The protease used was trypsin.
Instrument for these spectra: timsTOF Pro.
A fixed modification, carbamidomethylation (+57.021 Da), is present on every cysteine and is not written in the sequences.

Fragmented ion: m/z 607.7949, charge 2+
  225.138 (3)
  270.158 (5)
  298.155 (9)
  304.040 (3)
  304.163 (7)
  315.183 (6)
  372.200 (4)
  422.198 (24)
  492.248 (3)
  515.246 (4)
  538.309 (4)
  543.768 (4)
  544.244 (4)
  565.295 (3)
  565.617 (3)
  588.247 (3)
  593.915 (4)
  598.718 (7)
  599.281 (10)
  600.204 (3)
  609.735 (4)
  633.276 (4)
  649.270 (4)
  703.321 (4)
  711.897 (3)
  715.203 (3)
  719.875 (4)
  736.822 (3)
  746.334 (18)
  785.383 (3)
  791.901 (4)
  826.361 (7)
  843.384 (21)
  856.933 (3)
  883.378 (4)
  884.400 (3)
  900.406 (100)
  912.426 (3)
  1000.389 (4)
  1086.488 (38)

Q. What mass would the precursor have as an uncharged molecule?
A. Computed: 1213.575 Da. Method: (m/z − 1.00728) × 2.

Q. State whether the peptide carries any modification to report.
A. Modifications to report: none.

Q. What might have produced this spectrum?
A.
* KWGPPSEEER (99%)

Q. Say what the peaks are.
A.
mz,ion
304.163,y2
746.334,y6
843.384,y7
422.198,y7²⁺
900.406,y8
1086.488,y9
315.183,b2
372.200,b3
544.244,y4-H2O
826.361,y7-NH3
883.378,y8-NH3
298.155,b2-NH3
599.281,precursor-NH3²⁺